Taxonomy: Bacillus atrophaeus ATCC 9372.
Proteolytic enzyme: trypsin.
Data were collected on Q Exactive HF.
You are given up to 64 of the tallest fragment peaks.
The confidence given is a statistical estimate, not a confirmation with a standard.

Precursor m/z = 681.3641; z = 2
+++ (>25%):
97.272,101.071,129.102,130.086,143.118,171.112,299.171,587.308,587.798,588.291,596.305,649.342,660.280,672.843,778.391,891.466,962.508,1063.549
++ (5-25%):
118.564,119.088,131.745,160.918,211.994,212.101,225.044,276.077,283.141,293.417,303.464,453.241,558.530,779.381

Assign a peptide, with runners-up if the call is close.
- GIQTALEMTNRK (prob. 99%)

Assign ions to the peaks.
778.391: y6 | 962.508: y8 | 1063.549: y9 | 143.118: a2 | 891.466: y7 | 649.342: y5 | 101.071: Imm-Q | 171.112: b2 | 596.305: y10^2 | 129.102: y1-18 | 587.798: y10-17^2 | 299.171: b3 | 587.308: y10-18^2 | 130.086: y1-17 | 672.843: prec-17^2 | 453.241: b5-18

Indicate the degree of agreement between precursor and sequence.
The error is +0.3 ppm relative to the theoretical m/z of 681.3639.

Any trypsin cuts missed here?
The peptide has 1, after R11.

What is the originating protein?
Component of the piezosome (Stressosome) positive regulation of sigma(B) activity in response to salt and heat stress (BATR1942_21075, A0ABM5M4L6), residues 255 to 266.